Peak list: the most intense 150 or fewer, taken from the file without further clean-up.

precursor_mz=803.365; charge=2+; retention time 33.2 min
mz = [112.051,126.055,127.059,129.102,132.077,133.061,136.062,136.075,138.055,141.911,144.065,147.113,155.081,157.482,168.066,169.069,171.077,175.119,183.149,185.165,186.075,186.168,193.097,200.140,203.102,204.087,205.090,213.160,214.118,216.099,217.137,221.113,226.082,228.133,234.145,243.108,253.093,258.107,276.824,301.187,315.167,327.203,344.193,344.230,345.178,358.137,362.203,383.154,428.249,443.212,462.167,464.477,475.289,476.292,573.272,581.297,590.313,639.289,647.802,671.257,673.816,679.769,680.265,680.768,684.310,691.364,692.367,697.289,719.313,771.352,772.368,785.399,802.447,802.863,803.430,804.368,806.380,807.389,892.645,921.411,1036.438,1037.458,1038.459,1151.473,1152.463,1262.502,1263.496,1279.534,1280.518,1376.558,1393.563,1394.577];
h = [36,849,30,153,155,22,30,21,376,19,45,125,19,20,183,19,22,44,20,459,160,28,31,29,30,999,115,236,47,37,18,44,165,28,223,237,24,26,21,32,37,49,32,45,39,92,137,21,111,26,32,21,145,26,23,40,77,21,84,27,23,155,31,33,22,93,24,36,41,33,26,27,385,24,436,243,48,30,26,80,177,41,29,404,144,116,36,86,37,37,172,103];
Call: LVNQDDDDTDLQSK (confidence 99%)
Chemical formula: C64H104N18O30; Calculated mass: 1604.7166 Da; Matched intensity: 34%; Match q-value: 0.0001; Source protein: non-specific serine/threonine protein kinase (GL50803_0017392, A8BLZ3); Location: 2108-2121; Observed mass: 1604.715 Da; Order not fixed by the main ion series: L1-V2
Marked peaks: 129.102 -> y1-H2O, 147.113 -> y1, 185.165 -> a2, 186.168 -> a2 13C, 213.160 -> b2, 234.145 -> y2, 327.203 -> b3, 344.193 -> y3-H2O, 345.178 -> y3-NH3, 358.137 -> int. NQD, 362.203 -> y3, 475.289 -> y4, 476.292 -> y4 13C, 590.313 -> y5, 691.364 -> y6, 692.367 -> y6 13C, 697.289 -> y12++, 806.380 -> y7, 807.389 -> y7 13C, 921.411 -> y8, 1036.438 -> y9, 1151.473 -> y10, 1262.502 -> y11-NH3, 1263.496 -> y11-NH3 13C, 1279.534 -> y11, 1376.558 -> y12-NH3, 1393.563 -> y12, 1394.577 -> y12 13C

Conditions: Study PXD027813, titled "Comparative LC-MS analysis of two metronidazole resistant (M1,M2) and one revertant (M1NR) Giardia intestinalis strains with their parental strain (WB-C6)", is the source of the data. Origin (species): Giardia lamblia ATCC 50803. The sample: material: trophozoite cells; medium: TYI-S-33; strain: WB-C6; genotype: parental, metronidazole sensitive. Proteins were proteolysed with trypsin. Precursors were fragmented using HCD; instrument: Q Exactive Plus.